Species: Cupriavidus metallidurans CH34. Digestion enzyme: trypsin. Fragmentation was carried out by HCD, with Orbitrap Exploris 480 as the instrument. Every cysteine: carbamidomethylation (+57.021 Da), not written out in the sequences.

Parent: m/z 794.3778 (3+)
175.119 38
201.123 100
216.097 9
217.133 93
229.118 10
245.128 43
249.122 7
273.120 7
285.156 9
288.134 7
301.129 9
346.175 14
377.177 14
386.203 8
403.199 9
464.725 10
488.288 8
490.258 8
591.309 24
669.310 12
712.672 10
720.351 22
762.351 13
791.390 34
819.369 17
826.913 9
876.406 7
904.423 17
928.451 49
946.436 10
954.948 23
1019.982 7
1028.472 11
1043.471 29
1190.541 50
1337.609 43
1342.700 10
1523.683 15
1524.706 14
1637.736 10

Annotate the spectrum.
{"175.119": "y1 +R", "377.177": "y3 +SD", "490.258": "y4 +I", "591.309": "y5 +T", "720.351": "y6 +E", "791.390": "y7 +A", "928.451": "y8 +H", "464.725": "y8++", "1043.471": "y9 +D", "1190.541": "y10 +F", "1337.609": "y11 +F", "669.310": "y11++", "1523.683": "y12 +W", "762.351": "y12++", "1637.736": "y13 +N", "819.369": "y13++", "904.423": "y15++ +GL", "954.948": "y16++ +T", "1028.472": "y17++ +F", "229.118": "b2 +DI", "946.436": "b16++", "273.120": "y2-NH3", "201.123": "a2", "217.133": "internal PF-CO", "245.128": "internal PF", "249.122": "internal FT", "285.156": "internal GLN", "301.129": "internal NW", "346.175": "internal PFT", "386.203": "internal TGLN", "403.199": "internal PFTG"}

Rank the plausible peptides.
DIPFTGLNWFFDHAETISDR, probability 0.99

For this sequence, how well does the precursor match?
The theoretical m/z is 794.3781, which gives an error of -0.4 ppm.

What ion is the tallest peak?
Ion: a2. m/z: 201.123. Corresponds to the first 2 residues (DI), charge 1+, minus CO.

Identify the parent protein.
Amidohydrolase 3 domain-containing protein (Rmet_5313, Q1LCF4), residues 363 to 382.

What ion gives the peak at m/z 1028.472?
m/z 1028.472 represents y17++, namely the last 17 residues (FTGLNWFFDHAETISDR), charge 2+.